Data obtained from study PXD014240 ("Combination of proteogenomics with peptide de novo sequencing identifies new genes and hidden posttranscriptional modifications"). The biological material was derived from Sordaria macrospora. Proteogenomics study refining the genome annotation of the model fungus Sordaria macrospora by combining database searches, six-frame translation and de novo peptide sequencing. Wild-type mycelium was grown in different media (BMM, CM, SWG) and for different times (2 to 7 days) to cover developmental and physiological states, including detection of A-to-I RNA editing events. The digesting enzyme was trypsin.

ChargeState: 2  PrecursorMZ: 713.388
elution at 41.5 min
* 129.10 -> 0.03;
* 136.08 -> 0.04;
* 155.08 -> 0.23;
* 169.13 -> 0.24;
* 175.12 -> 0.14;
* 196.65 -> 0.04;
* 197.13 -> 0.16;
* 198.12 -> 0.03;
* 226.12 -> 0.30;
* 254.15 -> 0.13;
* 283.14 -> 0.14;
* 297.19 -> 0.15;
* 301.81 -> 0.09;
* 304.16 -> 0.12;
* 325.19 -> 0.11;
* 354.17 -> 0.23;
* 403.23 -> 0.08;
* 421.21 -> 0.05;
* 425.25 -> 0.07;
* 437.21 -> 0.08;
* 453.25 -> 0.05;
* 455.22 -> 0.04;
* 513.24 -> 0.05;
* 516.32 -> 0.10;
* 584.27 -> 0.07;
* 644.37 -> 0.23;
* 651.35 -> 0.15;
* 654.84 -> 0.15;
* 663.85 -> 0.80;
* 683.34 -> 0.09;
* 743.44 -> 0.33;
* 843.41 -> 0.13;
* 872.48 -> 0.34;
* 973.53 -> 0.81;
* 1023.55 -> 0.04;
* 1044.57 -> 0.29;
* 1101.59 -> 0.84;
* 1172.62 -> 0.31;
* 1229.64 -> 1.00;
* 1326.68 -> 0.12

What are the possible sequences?
VPGAGATEVQLVER, high

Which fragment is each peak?
internal PG 155.08
a2 169.13
y1 175.12
b2 197.13
internal PGA 226.12
b3 254.15
internal PGAG 283.14
a4 297.19
y2 304.16
b4 325.19
internal PGAGA 354.17
y3 403.23
a6 425.25
b6 453.25
internal PGAGAT 455.22
y4 516.32
y5 644.37
y13-18^2 654.84
y13^2 663.85
b8 683.34
y6 743.44
y7 872.48
y8 973.53
b11 1023.55
y9 1044.57
y10 1101.59
y11 1172.62
y12 1229.64

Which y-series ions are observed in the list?
y1, y2, y3, y4, y5, y6, y7, y8, y9, y10, y11, y12 and y13.

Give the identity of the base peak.
m/z 1229.64 = y12; the last 12 residues (GAGATEVQLVER), charge 1+.